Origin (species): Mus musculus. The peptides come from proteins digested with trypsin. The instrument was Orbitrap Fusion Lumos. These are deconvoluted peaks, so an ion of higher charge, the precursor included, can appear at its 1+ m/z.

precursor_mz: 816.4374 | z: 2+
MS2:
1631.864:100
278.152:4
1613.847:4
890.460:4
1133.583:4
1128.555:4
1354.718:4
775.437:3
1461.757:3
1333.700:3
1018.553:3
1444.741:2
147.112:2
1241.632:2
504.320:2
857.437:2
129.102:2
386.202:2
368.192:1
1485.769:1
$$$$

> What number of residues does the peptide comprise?
The peptide is 15 residues long.

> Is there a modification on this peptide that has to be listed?
Yes, this peptide has deamidation on N8.

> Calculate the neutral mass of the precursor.
1630.860 Da, where the mass equals 2 times (m/z − 1.00728).

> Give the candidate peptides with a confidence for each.
AVQSLDKN[Deamidated]GVDLLMK
Confidence: very strong, 99%

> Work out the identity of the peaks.
y1-H2O = 129.102 | y1 = 147.112 | y2 = 278.152 | b4-H2O = 368.192 | b4 = 386.202 | y4 = 504.320 | y7 = 775.437 | b8 = 857.437 | y8 = 890.460 | y9 = 1018.553 | b11 = 1128.555 | y10 = 1133.583 | b12 = 1241.632 | y12 = 1333.700 | b13 = 1354.718 | y13-NH3 = 1444.741 | y13 = 1461.757 | b14 = 1485.769 | prec = 1631.864

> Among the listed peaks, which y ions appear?
y1, y2, y4, y7, y8, y9, y10, y12 and y13.